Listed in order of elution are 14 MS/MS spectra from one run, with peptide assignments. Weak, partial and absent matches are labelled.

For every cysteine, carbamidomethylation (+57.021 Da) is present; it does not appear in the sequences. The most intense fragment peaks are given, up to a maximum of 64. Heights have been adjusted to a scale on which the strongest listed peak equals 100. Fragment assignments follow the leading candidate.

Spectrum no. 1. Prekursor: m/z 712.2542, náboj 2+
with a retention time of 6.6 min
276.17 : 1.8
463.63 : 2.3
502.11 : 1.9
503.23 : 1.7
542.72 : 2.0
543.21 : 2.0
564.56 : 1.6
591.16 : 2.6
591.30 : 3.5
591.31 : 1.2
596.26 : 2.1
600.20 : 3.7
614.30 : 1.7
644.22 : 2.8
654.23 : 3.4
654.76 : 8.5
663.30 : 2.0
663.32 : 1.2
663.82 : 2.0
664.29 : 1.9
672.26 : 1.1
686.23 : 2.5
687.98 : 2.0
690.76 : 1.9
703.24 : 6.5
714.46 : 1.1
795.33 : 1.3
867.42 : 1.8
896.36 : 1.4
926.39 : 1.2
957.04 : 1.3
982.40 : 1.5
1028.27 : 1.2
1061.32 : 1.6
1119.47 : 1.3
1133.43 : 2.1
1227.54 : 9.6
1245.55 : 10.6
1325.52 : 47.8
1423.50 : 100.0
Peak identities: y2 at 276.17; y5 at 591.30; y9 2+ at 600.20; precursor-H2O 2+ at 703.24; b8 at 1061.32; precursor at 1423.50
Likeliest peptide: HSHS[+79.9663]HS[+79.9663]PMSTR - 50%; alternatively HS[+79.9663]HSHS[+79.9663]PMSTR - 30%; alternatively HS[+79.9663]HS[+79.9663]HSPMSTR - 5%; alternatively something else - 15%
Too few site-determining ions to place the modification firmly.
Protein match: Transformer-2 protein homolog beta (TRA2B, P62995)

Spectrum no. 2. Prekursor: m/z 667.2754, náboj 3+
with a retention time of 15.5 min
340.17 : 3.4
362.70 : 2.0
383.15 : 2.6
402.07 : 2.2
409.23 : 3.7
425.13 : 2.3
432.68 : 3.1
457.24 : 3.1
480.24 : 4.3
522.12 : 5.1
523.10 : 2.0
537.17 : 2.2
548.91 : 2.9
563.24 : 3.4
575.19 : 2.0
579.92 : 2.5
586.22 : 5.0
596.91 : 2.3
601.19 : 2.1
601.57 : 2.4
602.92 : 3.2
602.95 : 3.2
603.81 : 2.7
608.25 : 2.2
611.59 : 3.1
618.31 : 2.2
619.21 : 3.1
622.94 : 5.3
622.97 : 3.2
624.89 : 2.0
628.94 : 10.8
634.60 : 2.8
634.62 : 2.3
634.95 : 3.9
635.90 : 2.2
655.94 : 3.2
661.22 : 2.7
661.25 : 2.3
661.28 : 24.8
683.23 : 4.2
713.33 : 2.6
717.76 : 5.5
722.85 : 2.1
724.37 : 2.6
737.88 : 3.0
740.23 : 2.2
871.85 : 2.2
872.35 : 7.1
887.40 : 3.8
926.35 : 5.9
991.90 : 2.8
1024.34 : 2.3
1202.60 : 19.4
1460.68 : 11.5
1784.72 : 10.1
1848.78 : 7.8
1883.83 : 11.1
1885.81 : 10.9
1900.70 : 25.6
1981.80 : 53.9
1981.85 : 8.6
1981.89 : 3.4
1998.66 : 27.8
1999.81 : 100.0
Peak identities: y8 2+ at 480.24; b4-H2O at 522.12; b4-NH3 at 523.10; precursor-H3PO4 3+ at 634.62; precursor-H3PO4 3+ iso1 at 634.95; precursor-H2O 3+ at 661.28; b12-NH3 2+ at 717.76; y14 2+ at 871.85; y15-H3PO4 2+ at 887.40; b8-NH3 at 1024.34; y10 at 1202.60; y12 at 1460.68; precursor at 1999.81
Likeliest peptide: QES[+79.9663]DEESRPQNANYPR - 90%
PTMs: phosphorylation on S3
Theoretical neutral mass: 1998.8069 Da
Protein match: Transcription intermediary factor 1-alpha (TRIM24, O15164)

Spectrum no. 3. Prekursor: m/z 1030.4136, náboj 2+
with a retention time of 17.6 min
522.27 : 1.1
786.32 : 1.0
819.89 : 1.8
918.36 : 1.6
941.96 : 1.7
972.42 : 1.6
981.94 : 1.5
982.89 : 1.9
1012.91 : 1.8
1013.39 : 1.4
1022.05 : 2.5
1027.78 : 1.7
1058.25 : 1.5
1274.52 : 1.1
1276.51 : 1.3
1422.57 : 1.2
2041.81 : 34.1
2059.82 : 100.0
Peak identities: y4 at 522.27; y6 at 786.32; b11 at 1274.52; precursor at 2059.82
Likeliest peptide: EPSAY[+79.9663]QSSTRSPS[+79.9663]PYSR - 20%; alternatively EPSAYQSSTRS[+79.9663]PS[+79.9663]PYSR - 15%; alternatively EPS[+79.9663]AYQSSTRSPS[+79.9663]PYSR - 10%; alternatively something else - 55%
Too few site-determining ions to place the modification firmly.

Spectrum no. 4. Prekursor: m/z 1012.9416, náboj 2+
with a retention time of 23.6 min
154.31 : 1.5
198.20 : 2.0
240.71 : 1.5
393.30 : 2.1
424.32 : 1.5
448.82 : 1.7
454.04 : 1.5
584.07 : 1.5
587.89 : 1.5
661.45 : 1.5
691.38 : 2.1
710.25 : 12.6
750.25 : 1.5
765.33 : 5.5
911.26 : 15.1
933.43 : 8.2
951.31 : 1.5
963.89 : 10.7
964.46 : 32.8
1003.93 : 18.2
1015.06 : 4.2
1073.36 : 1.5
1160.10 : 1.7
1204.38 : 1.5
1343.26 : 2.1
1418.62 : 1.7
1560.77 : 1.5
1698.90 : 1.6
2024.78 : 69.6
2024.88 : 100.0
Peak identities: b6 at 710.25; y6 at 765.33; y8 at 933.43; precursor-H2O 2+ at 1003.93; precursor at 2024.88
Likeliest peptide: S[+79.9663]DKSPDLAPTPAPQST[+79.9663]PR - 20%; alternatively SDKS[+79.9663]PDLAPTPAPQST[+79.9663]PR - 20%; alternatively S[+79.9663]DKSPDLAPTPAPQS[+79.9663]TPR - 10%; alternatively SDKS[+79.9663]PDLAPTPAPQS[+79.9663]TPR - 10%; alternatively something else - 40%
Too few site-determining ions to place the modification firmly.

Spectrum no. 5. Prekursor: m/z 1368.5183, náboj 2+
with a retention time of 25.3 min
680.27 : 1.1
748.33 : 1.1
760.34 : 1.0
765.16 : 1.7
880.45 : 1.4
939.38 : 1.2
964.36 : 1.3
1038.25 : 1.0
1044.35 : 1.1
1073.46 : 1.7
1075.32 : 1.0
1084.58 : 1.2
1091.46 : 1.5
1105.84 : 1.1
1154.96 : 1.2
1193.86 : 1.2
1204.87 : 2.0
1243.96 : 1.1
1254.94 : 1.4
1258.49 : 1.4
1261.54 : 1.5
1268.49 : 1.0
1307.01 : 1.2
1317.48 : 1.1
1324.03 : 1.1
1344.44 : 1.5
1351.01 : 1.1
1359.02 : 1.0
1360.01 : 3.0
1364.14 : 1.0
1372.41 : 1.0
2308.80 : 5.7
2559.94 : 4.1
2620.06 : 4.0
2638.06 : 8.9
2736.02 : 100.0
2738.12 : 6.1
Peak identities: no ion series assigned
Likeliest peptide: unidentified

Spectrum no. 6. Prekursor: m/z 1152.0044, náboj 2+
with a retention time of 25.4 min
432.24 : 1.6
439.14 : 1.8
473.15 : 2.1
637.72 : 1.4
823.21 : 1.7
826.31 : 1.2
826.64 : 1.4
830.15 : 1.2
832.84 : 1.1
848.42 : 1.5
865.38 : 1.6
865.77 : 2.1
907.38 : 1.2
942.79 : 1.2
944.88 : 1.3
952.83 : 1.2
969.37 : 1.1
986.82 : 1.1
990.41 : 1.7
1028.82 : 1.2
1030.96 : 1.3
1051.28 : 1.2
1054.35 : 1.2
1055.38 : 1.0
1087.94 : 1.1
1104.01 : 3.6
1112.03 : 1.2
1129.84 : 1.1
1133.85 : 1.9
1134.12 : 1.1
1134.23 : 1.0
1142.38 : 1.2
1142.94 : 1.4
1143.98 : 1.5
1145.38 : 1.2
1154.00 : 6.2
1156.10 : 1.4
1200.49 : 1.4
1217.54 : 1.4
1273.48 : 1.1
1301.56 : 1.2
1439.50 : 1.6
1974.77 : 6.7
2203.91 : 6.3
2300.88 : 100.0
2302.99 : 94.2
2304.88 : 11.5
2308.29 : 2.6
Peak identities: y4 at 432.24; b3 at 439.14; b7-NH3 at 826.31; b12-H3PO4 at 1217.54; precursor at 2302.99
Likeliest peptide: RDS[+79.9663]LGAYASQDANEQGQDLGK - 35%; alternatively RDSLGAYAS[+79.9663]QDANEQGQDLGK - 20%; alternatively VSGPM[+15.9949]QDSFKEECECTARR - 5%; alternatively something else - 40%

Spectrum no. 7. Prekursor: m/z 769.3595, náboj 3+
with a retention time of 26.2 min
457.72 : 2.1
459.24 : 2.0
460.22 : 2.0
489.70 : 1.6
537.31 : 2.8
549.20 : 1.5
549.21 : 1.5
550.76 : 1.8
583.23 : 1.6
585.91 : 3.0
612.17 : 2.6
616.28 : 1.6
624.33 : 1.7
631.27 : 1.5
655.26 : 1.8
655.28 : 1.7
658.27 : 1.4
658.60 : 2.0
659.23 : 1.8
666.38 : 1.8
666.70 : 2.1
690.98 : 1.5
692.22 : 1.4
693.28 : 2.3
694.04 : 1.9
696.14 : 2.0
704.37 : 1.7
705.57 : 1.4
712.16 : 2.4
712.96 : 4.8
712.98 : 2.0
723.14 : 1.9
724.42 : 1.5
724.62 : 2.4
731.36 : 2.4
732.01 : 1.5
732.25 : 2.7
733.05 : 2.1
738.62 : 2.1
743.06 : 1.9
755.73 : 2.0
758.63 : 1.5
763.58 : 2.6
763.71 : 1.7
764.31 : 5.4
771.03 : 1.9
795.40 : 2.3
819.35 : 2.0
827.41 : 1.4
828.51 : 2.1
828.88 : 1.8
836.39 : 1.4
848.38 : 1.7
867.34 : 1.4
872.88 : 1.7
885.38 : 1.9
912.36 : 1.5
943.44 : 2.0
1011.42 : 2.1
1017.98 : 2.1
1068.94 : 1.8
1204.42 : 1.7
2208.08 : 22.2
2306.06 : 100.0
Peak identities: y5 at 537.31; y7 at 795.40; y15-H3PO4 2+ at 827.41; b15-H3PO4 2+ at 836.39; b15 2+ at 885.38; y18 2+ at 1017.98; precursor at 2306.06
Likeliest peptide: DRPVSQPS[+79.9663]LVGS[+79.9663]KEEPPPAR - 30%; alternatively DRPVS[+79.9663]QPSLVGS[+79.9663]KEEPPPAR - 25%; alternatively DRPVS[+79.9663]QPS[+79.9663]LVGSKEEPPPAR - 5%; alternatively something else - 40%
Too few site-determining ions to place the modification firmly.

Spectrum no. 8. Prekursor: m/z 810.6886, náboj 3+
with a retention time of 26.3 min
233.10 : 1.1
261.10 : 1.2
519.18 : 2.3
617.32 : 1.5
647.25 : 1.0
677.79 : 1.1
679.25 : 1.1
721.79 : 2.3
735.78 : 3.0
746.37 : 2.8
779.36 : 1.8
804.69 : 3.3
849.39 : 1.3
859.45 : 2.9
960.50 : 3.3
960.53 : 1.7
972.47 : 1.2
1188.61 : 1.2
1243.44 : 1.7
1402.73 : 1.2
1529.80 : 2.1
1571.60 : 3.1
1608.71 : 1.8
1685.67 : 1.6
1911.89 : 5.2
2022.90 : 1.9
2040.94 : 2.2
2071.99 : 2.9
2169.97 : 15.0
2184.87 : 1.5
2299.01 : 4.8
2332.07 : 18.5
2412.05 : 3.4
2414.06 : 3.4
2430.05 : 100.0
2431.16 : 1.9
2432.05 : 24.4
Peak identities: a2 at 233.10; b4 at 519.18; y5 at 617.32; b12 2+ at 735.78; y6 at 746.37; precursor-H2O 3+ at 804.69; y7 at 859.45; y8 at 960.50; y10 at 1188.61; y13 at 1529.80; b13 at 1571.60; y16 at 1911.89; y17-H2O at 2022.90; y17 at 2040.94; y18-H3PO4 at 2071.99; y18 at 2169.97; b18 at 2184.87; y19 at 2299.01; precursor at 2430.05
Likeliest peptide: MEEES[+79.9663]QSQGRDLTLEENQVK - 60%; alternatively MEEESQS[+79.9663]QGRDLTLEENQVK - 40%
Too few site-determining ions to place the modification firmly.
Protein match: Structural maintenance of chromosomes protein 1A (SMC1A, Q14683)

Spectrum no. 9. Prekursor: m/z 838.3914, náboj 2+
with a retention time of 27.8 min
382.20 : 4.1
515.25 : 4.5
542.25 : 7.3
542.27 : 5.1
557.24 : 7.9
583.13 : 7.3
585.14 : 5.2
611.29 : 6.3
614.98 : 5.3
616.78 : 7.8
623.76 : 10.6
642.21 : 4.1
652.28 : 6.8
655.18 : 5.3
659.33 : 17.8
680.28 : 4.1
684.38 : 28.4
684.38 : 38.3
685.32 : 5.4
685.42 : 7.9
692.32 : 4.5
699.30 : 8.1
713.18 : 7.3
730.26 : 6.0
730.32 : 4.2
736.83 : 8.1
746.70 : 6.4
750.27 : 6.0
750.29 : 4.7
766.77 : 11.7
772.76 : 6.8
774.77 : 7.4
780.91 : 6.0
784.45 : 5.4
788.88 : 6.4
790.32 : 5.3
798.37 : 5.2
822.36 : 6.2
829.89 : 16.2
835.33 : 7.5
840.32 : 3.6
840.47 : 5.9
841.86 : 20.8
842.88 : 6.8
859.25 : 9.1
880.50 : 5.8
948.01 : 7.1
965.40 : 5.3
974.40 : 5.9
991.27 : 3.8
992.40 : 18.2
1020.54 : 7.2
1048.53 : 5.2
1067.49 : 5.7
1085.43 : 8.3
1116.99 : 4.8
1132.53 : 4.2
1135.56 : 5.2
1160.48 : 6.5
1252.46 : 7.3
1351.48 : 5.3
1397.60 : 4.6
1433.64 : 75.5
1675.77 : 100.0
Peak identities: y9-H2O 2+ at 515.25; b5 at 542.25; y6 at 684.38; y8 at 880.50; b9 at 992.40; b11 at 1160.48; y13 at 1433.64; precursor at 1675.77
Likeliest peptide: ELPDSSS[+79.9663]PVPANNIR - 60%; alternatively ELPDSS[+79.9663]SPVPANNIR - 25%; alternatively something else - 15%
Too few site-determining ions to place the modification firmly.
Protein match: Poly(A) polymerase gamma (PAPOLG, Q9BWT3)

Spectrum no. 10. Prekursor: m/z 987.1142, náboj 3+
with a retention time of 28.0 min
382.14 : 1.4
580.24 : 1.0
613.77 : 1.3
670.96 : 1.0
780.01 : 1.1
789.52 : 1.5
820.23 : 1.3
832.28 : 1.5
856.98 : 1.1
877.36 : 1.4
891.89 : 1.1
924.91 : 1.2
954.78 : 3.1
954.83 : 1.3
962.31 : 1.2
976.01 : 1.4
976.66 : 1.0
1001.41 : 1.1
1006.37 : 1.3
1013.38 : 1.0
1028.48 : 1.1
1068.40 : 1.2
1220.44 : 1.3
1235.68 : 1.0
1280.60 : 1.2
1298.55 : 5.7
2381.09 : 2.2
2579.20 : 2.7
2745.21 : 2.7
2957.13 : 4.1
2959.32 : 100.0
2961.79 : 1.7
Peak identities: b3 at 382.14; b5 at 580.24; y25-H2O 2+ at 1280.60; y11 at 1298.55; y26 at 2745.21; precursor at 2959.32
Likeliest peptide: TLS[+79.9663]PTPASATAPTSQGIPTSDEEST[+79.9663]PKK - 20%; alternatively TLS[+79.9663]PTPASATAPTSQGIPTSDEES[+79.9663]TPKK - 10%; alternatively TLSPT[+79.9663]PASATAPTSQGIPTSDEEST[+79.9663]PKK - 5%; alternatively TLS[+79.9663]PTPASATAPTSQGIPTS[+79.9663]DEESTPKK - 5%; alternatively something else - 60%
Too few site-determining ions to place the modification firmly.

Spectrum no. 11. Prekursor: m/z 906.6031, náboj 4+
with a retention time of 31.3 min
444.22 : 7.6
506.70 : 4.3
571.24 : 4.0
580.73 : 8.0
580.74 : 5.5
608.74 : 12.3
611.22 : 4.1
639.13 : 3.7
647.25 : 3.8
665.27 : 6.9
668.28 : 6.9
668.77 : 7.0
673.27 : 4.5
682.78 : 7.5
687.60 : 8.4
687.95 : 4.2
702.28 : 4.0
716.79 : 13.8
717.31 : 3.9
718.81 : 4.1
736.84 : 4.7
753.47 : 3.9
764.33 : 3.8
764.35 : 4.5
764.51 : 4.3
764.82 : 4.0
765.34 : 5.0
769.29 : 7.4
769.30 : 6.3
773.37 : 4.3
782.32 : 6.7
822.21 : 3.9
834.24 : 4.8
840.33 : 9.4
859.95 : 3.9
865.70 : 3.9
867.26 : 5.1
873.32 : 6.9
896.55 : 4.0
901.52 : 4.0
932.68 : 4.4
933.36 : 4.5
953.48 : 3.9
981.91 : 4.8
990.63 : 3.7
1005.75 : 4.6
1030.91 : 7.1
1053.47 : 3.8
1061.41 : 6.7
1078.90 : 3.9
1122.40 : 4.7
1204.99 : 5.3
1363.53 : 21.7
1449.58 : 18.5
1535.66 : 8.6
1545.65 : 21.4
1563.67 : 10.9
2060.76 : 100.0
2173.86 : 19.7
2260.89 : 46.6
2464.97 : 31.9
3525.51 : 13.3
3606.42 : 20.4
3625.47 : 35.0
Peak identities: y4 at 444.22; b11-H2O 2+ at 506.70; b13 2+ at 608.74; y5 at 611.22; b14-H2O 2+ at 673.27; y19 3+ at 687.60; b15-H2O 2+ at 716.79; y7 at 769.29; b16 2+ at 782.32; y8 at 840.33; y26 3+ at 932.68; y18-H3PO4 2+ at 933.36; y19-H3PO4 2+ at 981.91; y20-NH3 2+ at 1078.90; b14 at 1363.53; a16 at 1535.66; b16-H2O at 1545.65; b16 at 1563.67; y19 at 2060.76; y20 at 2173.86; y21 at 2260.89; y23 at 2464.97
Likeliest peptide: DSGHGSTSVDSEGFSIPDTGSHCSSEYAASS[+79.9663]PGDR - 90%
PTMs: phosphorylation on S31
Theoretical neutral mass: 3622.4064 Da
Protein match: Mismatch repair endonuclease PMS2 (PMS2, P54278)

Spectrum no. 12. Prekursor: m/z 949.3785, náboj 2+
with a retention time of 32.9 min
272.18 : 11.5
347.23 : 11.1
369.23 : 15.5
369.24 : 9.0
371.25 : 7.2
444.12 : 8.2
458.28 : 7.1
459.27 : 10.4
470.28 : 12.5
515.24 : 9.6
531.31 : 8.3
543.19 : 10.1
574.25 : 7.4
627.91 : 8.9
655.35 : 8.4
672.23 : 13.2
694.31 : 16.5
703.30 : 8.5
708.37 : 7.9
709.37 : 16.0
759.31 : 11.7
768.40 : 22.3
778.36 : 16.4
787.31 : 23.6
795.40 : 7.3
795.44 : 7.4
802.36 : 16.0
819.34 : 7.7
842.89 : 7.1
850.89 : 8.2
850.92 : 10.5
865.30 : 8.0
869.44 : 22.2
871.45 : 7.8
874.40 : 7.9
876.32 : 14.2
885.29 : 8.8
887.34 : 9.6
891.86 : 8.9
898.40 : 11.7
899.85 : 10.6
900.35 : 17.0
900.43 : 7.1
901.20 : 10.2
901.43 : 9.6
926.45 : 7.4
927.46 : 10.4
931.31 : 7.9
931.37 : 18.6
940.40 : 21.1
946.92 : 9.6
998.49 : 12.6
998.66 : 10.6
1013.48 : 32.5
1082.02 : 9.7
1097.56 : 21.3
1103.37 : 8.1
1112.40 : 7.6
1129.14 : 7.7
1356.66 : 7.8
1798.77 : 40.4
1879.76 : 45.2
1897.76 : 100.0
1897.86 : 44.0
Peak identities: y4 at 458.28; y6 at 708.37; b8-H3PO4 at 787.31; y7 at 795.40; y16-H3PO4 2+ at 842.89; b8 at 885.29; y8 at 926.45; y9 at 1013.48; b10 at 1103.37; precursor at 1897.76
Likeliest peptide: DESTDS[+79.9663]GLSMSSYSVPR - 60%; alternatively DEST[+79.9663]DSGLSMSSYSVPR - 20%; alternatively DES[+79.9663]TDSGLSMSSYSVPR - 10%
Too few site-determining ions to place the modification firmly.
Protein match: Transcriptional coactivator YAP1 (YAP1, P46937)

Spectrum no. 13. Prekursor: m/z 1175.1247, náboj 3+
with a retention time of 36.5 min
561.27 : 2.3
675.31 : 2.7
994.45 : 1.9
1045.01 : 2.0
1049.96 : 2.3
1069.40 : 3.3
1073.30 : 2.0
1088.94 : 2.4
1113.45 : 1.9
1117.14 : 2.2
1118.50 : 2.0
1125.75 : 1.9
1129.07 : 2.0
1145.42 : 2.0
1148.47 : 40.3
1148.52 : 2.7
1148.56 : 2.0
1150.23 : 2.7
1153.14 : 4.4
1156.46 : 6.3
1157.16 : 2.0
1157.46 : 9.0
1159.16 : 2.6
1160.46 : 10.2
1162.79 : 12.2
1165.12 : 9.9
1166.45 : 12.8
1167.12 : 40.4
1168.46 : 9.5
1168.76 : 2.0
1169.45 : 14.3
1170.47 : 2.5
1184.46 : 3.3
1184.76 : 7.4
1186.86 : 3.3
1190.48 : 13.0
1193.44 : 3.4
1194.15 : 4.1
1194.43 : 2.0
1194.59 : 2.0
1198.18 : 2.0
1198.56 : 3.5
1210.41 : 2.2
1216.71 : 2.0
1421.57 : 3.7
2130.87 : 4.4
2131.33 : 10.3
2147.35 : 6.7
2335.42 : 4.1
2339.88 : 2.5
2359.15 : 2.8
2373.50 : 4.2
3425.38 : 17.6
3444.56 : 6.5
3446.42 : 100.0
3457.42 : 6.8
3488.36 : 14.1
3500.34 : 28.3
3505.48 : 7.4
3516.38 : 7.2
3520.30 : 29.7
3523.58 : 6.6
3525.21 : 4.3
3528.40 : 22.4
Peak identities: y5 at 561.27; y7 at 675.31; y21 2+ at 1069.40; b21-H3PO4 2+ at 1113.45; precursor-NH3 3+ at 1169.45; y23 2+ at 1190.48
Likeliest peptide: RGSDAS[+79.9663]DFDLLETQSACSDTSESS[+79.9663]AAGGQGNSR - 10%; alternatively RGS[+79.9663]DASDFDLLETQSACSDTSESS[+79.9663]AAGGQGNSR - 10%; alternatively RGSDAS[+79.9663]DFDLLETQSACSDTSES[+79.9663]SAAGGQGNSR - 10%; alternatively RGS[+79.9663]DASDFDLLETQSACSDTSES[+79.9663]SAAGGQGNSR - 5%; alternatively something else - 65%
Too few site-determining ions to place the modification firmly.

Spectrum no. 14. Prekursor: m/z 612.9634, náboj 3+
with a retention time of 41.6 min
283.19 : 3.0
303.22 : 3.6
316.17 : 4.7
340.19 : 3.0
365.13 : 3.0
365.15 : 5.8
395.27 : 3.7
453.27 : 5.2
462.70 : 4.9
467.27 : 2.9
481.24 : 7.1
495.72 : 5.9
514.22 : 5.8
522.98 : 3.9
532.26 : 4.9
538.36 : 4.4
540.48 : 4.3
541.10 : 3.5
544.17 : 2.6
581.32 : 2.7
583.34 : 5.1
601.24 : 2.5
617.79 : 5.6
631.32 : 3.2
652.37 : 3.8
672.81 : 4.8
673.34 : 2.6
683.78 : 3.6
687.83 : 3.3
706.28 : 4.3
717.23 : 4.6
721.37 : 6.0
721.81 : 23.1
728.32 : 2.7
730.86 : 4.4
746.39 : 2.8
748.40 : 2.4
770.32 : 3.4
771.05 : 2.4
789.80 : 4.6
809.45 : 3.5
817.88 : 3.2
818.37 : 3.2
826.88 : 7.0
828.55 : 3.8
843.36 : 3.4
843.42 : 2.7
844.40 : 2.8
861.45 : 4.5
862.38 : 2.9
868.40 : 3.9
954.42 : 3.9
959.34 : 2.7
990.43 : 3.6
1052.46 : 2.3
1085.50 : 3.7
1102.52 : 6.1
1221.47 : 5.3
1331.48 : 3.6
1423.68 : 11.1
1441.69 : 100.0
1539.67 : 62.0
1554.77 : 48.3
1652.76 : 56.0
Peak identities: y2 at 303.22; y6-H3PO4 2+ at 316.17; internal PLE at 340.19; y6 2+ at 365.15; b4 at 395.27; internal LPLE at 453.27; y6-H3PO4 at 631.32; y12-H3PO4 2+ at 672.81; y12 2+ at 721.81; y14-H2O 2+ at 817.88; y14-NH3 2+ at 818.37; y14 2+ at 826.88; y8 at 959.34; y10-H3PO4 at 1102.52; y13-H3PO4 at 1441.69; y13 at 1539.67; y14-H3PO4 at 1554.77; y14 at 1652.76
Likeliest peptide: ALLPLELQDDGS[+79.9663]DSRK - 50%; alternatively ALLPLELQDDGSDS[+79.9663]RK - 40%
Too few site-determining ions to place the modification firmly.
Protein match: Vacuolar protein sorting-associated protein 72 homolog (VPS72, Q15906)

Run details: The analysed material came from Homo sapiens. The sample: strain: HEK293T; material: cell lysate; extract: TiO2 phosphopeptide enrichment; genotype: GFP only (control). Peptides were produced with trypsin as the protease.